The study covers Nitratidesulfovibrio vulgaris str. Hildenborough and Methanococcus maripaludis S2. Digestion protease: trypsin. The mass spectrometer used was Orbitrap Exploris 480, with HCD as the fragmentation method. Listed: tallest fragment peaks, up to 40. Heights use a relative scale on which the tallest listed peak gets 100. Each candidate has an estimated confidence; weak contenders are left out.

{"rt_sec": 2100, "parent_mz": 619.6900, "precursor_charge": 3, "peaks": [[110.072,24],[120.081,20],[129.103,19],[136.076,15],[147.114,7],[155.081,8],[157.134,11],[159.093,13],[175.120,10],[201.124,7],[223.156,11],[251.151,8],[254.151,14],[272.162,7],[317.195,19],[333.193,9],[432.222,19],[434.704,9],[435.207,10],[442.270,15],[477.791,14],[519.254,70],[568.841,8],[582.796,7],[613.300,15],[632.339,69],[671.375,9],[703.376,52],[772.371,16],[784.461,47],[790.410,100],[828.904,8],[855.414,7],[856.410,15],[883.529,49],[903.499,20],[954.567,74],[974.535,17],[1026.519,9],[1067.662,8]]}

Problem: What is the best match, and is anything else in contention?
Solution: KLAQETLVAISALSDAAR
Reliability: 99%

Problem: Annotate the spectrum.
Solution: 175.120: y1+; 317.195: y3+; 432.222: y4+; 519.254: y5+; 632.339: y6+; 703.376: y7+; 790.410: y8+; 903.499: y9+; 974.535: y10+; 671.375: b6+; 784.461: b7+; 883.529: b8+; 442.270: b8++; 954.567: b9+; 477.791: b9++; 568.841: b11-H2O++; 201.124: IS internal; 254.151: AIS-H2O internal; 272.162: AIS internal

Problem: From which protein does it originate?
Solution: Lon protease (lon, Q72CE6, Nitratidesulfovibrio vulgaris), residues 159 to 176.

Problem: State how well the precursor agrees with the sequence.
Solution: The m/z calculates to 619.6862, so the error is +6.2 ppm.

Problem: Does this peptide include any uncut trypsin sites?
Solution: 1, namely after K1.

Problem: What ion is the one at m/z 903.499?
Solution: m/z 903.499 is y9+: the last 9 residues (ISALSDAAR), charge 1+.